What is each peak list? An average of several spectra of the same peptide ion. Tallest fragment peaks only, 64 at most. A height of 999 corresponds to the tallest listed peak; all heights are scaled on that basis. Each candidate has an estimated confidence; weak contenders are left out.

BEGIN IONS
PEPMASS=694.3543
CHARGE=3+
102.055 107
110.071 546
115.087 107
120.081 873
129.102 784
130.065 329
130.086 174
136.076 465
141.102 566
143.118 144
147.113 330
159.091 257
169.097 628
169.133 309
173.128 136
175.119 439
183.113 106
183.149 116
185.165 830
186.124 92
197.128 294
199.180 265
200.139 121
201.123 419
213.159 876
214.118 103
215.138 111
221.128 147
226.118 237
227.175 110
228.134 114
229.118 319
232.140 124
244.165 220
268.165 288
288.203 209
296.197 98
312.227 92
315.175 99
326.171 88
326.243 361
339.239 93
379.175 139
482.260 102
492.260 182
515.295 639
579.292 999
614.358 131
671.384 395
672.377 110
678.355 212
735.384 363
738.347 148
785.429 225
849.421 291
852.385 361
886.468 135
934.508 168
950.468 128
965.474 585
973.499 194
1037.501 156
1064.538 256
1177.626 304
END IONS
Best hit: APVVDKWTFSTNGVSIM[Oxidation]GR
Confidence: almost certain
PTMs: oxidation on M17 | Formula: C92H145N25O28S | Bond coverage: 13 of 18 | Protein match: Uncharacterized protein YgeY (ygeY, P65807) | Location: 339-357 | Species: Escherichia coli | Order not fixed by the main ion series: A1-P2, V4-D5, K6-F9
Fragment ions:
120.081 → immonium F
141.102 → a2
159.091 → immonium W
169.097 → b2
175.119 → y1
232.140 → y2
268.165 → b3
296.197 → int PVV
315.175 → y3-CH4SO
379.175 → y3
482.260 → b5
492.260 → y4
515.295 → y5-CH4SO
579.292 → y5
614.358 → y6-CH4SO
671.384 → y7-CH4SO
672.377 → y7-CH4SO iso1
678.355 → y6
735.384 → y7
785.429 → y8-CH4SO
849.421 → y8
886.468 → y9-CH4SO
950.468 → y9
973.499 → y10-CH4SO
1037.501 → y10

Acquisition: The biological material was derived from Escherichia coli. Tandem mass spectra were obtained by HCD.